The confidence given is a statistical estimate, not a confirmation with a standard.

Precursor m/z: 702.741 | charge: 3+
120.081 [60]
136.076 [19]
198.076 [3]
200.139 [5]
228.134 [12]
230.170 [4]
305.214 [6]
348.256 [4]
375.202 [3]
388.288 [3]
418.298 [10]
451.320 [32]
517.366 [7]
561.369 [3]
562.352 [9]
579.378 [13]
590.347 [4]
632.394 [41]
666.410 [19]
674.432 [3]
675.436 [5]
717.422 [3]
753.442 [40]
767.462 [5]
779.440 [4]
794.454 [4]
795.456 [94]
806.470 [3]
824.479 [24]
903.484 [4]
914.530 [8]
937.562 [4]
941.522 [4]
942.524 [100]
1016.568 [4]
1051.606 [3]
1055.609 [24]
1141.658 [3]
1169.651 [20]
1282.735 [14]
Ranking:
1. [TMTpro]-LVDYFLNLASSQK[TMTpro]: secure
PTMs: a TMTpro tag on the N-terminus and a TMTpro tag on K13; Molecular formula: C85[13C]14H158N18[15N]4O27; Theoretical neutral mass: 2105.2018 Da; Backbone bonds with an ion: 12 of 12; From protein: Alpha-mannosidase (Man2b1, F7FG85); Protein positions: 303-315; Precursor neutral mass: 2105.201 Da; Residues whose order the peaks leave open: none
Labelled peaks: 942.524 (b5); 795.456 (b4); 120.081 (imm(F)); 632.394 (b3); 753.442 (y4); 451.320 (y1); 1055.609 (b6); 824.479 (y5); 1169.651 (b7); 666.410 (y3); 136.076 (imm(Y)); 1282.735 (b8); 579.378 (y2); 228.134 (int(LN)); 418.298 (b1); 562.352 (y2-NH3); 914.530 (a5); 517.366 (b2); 305.214 (tag ion); 200.139 (int(LN-CO)); 767.462 (a4); 937.562 (y6); 375.202 (int(FLN)); 806.470 (y5-H2O); 1051.606 (y7); 561.369 (y2-H2O); 1141.658 (a7)

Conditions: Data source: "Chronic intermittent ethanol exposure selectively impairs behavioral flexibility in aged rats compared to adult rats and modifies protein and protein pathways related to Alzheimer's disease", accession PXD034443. Source organism: Rattus norvegicus. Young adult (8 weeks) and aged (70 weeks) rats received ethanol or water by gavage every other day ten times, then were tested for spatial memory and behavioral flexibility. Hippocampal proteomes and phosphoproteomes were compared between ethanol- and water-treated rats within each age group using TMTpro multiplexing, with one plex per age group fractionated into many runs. Recorded for this sample: material: hippocampus; time: aged (70 weeks old at start); tmt mix: ethanol gavage and water gavage rats; fraction: 17. Protease: trypsin. These spectra were measured on Q Exactive HF.